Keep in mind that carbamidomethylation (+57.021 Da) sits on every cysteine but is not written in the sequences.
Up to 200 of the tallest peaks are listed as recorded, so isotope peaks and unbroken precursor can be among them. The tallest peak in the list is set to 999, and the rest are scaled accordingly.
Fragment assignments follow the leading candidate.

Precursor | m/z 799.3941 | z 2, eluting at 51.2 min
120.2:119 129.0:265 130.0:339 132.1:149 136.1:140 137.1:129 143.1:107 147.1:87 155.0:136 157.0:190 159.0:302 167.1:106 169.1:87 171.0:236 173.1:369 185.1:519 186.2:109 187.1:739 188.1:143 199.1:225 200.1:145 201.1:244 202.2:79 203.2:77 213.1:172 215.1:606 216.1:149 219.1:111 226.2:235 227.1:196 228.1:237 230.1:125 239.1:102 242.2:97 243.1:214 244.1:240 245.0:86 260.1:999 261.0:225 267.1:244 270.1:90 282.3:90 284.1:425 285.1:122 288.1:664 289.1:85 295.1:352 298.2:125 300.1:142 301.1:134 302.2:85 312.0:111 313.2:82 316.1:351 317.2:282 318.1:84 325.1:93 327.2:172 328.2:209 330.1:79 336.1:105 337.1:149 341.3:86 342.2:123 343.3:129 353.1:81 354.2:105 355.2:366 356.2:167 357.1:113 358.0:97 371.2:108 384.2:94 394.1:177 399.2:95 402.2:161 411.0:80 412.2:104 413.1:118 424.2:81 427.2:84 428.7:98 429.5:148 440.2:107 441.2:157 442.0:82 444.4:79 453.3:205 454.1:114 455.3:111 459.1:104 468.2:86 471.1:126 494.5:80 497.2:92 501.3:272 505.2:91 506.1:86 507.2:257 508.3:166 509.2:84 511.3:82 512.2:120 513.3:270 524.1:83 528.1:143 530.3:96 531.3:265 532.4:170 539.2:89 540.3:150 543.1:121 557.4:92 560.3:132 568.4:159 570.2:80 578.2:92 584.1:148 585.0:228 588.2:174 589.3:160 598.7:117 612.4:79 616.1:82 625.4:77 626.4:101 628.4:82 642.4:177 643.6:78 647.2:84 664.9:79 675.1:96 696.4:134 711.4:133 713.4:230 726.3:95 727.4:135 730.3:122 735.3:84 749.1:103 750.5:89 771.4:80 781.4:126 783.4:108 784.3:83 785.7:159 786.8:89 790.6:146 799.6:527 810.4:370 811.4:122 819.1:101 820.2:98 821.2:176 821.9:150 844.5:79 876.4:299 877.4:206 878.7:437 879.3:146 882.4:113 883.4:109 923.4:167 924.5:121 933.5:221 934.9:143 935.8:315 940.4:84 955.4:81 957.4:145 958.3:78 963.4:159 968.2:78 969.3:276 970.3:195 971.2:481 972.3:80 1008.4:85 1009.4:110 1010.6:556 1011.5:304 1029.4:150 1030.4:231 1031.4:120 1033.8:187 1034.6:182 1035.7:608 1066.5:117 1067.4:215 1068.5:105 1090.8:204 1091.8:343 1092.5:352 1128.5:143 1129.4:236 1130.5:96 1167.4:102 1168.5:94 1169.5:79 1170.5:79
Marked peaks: y1 +K[+8.0142] 155.0, y2 +A 226.2, y3 +Q 354.2, y4 +V 453.3, y5 +D 568.4, y6 +Q 696.4, y7 +N 810.4, y8 +L 923.4, y9 +S 1010.6, b2 +TW 288.1, b4 +GG 402.2, b5 +W 588.2, b9 1030.4, b2-H2O 270.1, b3-H2O 327.2, b4-H2O 384.2, b5-H2O 570.2, a2 260.1, a5 560.3, prec-H2O++ 790.6, Imm-W 159.0, y7 13C 811.4, y8 13C 924.5, y9 13C 1011.5, b9 13C 1031.4
Proposed peptide: TWGGWSLNQDVQAK[+8.0142]
Posterior probability: 99%
Modified residues: a heavy SILAC label on K14
Molecular formula: C65[13C]6H104N18[15N]2O22
Mass error: -2.5 ppm
Explained intensity: 18%
Neutral mass: 1596.774 Da

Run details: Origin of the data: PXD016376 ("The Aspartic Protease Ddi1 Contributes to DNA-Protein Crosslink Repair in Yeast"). The sample was sourced from Saccharomyces cerevisiae. The sample: material: chromatin fraction. Protease used: trypsin. Tandem mass spectra were obtained on Orbitrap Fusion by means of HCD fragmentation. Fragment masses are of low resolution, good to about 0.5 m/z.